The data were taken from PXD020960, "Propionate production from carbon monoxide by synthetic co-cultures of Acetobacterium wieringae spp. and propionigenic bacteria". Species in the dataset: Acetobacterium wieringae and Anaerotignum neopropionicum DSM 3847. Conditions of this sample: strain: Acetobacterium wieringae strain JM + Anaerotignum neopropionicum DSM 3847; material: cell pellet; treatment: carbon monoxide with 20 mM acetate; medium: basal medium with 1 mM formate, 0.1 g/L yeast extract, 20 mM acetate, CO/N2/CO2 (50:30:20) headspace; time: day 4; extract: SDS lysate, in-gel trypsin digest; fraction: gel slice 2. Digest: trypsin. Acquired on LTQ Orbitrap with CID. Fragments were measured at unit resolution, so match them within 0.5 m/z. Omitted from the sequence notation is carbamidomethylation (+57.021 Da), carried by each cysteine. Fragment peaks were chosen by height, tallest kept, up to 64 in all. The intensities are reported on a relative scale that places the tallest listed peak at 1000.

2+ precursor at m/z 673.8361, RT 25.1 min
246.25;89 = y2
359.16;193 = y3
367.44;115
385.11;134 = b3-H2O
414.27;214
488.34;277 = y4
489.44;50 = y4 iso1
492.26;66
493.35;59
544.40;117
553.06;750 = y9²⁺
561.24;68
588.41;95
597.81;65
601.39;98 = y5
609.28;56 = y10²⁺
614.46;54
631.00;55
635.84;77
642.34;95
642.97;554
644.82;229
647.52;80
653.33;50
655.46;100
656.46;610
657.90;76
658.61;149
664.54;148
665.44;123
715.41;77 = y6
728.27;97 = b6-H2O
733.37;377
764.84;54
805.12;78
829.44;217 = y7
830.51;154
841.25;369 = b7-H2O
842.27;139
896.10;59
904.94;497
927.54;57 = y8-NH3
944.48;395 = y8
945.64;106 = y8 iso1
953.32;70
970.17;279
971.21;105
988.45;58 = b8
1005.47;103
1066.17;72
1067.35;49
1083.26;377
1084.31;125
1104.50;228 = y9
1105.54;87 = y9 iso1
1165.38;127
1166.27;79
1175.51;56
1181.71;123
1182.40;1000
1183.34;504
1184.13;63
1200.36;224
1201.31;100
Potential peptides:
#1 ELCDNNLELVK, probability 99%
Molecular formula: C56H95N15O21S | Theoretical neutral mass: 1345.6548 Da | Precursor mass error: +2.1 ppm | Backbone bonds with an ion: 9 of 10 | Source protein: HAMP domain-containing protein (FXB42_00665, A0A5D0WVI5) | Protein positions: 128-138 | Residues the ladder does not order: V10-K11